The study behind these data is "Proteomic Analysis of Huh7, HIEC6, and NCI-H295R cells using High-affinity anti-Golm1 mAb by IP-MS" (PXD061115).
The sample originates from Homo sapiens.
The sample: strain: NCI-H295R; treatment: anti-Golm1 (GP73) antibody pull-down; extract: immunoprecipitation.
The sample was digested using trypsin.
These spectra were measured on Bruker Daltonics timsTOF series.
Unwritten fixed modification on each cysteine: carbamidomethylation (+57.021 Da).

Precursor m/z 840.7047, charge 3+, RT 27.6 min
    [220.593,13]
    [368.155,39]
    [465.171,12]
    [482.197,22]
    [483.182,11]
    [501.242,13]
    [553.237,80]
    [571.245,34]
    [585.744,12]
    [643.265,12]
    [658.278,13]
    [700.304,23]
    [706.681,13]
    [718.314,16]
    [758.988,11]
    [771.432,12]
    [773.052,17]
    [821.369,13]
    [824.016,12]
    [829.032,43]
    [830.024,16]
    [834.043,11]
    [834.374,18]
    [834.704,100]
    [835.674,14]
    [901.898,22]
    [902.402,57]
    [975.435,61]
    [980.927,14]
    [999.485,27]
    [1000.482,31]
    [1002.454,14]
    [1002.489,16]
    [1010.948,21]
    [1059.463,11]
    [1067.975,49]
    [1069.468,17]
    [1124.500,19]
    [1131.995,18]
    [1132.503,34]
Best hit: EQQNAFYEILNM[Oxidation]PNLNEEQR with an aluminium ion in place of three protons (+23.958 Da); the site is not settled
Estimated confidence: 40%
Measured neutral mass: 2519.092 Da
Fragment annotation:
b3-H2O 368.155
b4-H2O 482.197
b4-NH3 483.182
b5-H2O 553.237
b5 571.245
y9^2 585.744
b6-H2O 700.304
b6 718.314
parent-H2O^3 834.704
y14^2 901.898
y15^2 975.435
y16^2 1010.948
y17-NH3^2 1059.463
y17^2 1067.975
y18^2 1131.995
y18^2+i 1132.503